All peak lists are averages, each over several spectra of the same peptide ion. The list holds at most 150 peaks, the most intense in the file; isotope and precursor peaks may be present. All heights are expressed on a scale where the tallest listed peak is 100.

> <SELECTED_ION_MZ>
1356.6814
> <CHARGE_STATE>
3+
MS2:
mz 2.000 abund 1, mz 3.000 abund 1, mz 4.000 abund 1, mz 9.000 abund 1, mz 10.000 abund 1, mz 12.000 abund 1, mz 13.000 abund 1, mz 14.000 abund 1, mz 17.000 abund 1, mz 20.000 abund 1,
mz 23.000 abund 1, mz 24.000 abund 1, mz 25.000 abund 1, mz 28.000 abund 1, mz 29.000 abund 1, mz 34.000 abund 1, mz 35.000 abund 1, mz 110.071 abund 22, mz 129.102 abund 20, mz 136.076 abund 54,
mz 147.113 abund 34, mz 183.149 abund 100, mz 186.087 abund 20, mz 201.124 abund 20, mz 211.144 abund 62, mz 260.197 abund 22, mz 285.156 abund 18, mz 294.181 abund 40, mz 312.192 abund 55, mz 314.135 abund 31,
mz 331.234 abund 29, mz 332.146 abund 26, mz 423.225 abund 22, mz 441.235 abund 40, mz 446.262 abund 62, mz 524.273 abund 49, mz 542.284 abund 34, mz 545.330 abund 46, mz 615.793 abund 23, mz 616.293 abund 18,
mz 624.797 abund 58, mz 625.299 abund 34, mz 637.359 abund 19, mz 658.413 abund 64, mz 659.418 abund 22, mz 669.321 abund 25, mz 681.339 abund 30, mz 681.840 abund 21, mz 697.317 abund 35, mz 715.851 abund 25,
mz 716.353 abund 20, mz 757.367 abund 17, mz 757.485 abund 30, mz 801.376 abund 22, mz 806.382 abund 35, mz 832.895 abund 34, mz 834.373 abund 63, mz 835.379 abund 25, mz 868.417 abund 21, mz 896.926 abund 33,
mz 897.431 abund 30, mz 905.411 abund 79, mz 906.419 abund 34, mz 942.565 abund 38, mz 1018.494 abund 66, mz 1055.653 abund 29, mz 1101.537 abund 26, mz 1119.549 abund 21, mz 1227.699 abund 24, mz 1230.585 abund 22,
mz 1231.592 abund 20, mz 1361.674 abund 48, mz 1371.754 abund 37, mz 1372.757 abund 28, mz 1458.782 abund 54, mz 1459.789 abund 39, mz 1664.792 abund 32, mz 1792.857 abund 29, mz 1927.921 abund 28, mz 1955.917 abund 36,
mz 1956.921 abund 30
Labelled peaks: 110.071 (imm(H)), 129.102 (y1-H2O), 136.076 (imm(Y)), 147.113 (y1), 183.149 (int. PI-CO), 186.087 (int. GQ), 201.124 (b2), 211.144 (int. PI), 260.197 (y2), 285.156 (int. GQV), 294.181 (int. PIT-H2O), 312.192 (int. PIT), 314.135 (int. TET-H2O), 331.234 (y3), 332.146 (int. TET), 441.235 (int. PITE), 446.262 (y4), 542.284 (int. PITET), 545.330 (y5), 615.793 (b11-H2O(2+)), 616.293 (b11-H2O(2+) iso1), 624.797 (b11(2+)), 625.299 (b11(2+) iso1), 658.413 (y6), 659.418 (y6 iso1), 669.321 (a6), 681.339 (b12(2+)), 681.840 (b12(2+) iso1), 697.317 (b6), 715.851 (b13-H2O(2+)), 716.353 (b13-H2O(2+) iso1), 757.485 (y7), 806.382 (a7), 832.895 (b15(2+)), 834.373 (b7), 835.379 (b7 iso1), 868.417 (b16(2+)), 896.926 (b17(2+)), 897.431 (b17(2+) iso1), 905.411 (b8), 906.419 (b8 iso1), 942.565 (y9), 1018.494 (b9), 1055.653 (y10), 1101.537 (b10-H2O), 1119.549 (b10), 1227.699 (y12), 1230.585 (b11-H2O), 1231.592 (b11-H2O iso1), 1361.674 (b12), 1371.754 (y14), 1372.757 (y14 iso1), 1458.782 (y15), 1459.789 (y15 iso1), 1664.792 (b15), 1792.857 (b17), 1927.921 (a18), 1955.917 (b18), 1956.921 (b18 iso1)
Peptide candidates:
* ISEETHHALTELSTN[+0.9840]AGYPITETLSGSGDLGQVLVDAIK: 0.99
Modified residues: deamidation on N15 | Formula: C176H283N45O65 | Calculated monoisotopic mass: 4067.0223 Da | Intensity explained: 94% | Backbone bonds with an ion: 24 of 38 | From protein: Universal stress protein A (uspA, P0AED0) | Protein positions: 62-100 | Protein's organism: Escherichia coli | Order not fixed by the main ion series: I1-S2, E3-H6, S13-N15, P19-L24, G26-S27, G28-D29, G31-Q32

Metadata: The sample was sourced from Escherichia coli. Peptides were fragmented with HCD.